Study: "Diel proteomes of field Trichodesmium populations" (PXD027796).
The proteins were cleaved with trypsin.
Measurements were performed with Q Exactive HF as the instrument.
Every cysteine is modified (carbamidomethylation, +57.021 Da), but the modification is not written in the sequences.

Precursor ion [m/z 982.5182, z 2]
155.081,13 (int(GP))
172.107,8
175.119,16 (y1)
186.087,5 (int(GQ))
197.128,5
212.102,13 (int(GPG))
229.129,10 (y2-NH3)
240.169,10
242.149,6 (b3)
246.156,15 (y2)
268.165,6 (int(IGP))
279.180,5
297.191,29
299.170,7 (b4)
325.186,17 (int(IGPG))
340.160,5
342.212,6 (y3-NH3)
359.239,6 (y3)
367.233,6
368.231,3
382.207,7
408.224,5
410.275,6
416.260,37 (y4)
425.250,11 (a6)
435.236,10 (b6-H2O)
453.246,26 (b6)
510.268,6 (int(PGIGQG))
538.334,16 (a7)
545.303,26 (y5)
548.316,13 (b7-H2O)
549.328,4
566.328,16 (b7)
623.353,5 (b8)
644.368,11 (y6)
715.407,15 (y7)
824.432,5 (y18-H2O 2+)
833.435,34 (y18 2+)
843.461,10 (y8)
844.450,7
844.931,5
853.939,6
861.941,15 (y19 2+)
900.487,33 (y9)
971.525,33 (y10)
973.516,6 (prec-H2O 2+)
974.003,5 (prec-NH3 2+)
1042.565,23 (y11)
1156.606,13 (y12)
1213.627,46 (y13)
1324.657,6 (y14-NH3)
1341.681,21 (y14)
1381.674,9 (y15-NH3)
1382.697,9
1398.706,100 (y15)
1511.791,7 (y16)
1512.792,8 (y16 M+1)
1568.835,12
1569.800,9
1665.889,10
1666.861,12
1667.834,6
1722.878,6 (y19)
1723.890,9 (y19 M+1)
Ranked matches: {"GAIGPGIGQGNAAGQAVEGIAR": 0.99}
Elemental formula: C82H138N28O28
Monoisotopic mass: 1963.0235 Da
Cleavages seen: 18 of 21
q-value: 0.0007
Neutral mass: 1963.022 Da
Termini: one end was not made by the enzyme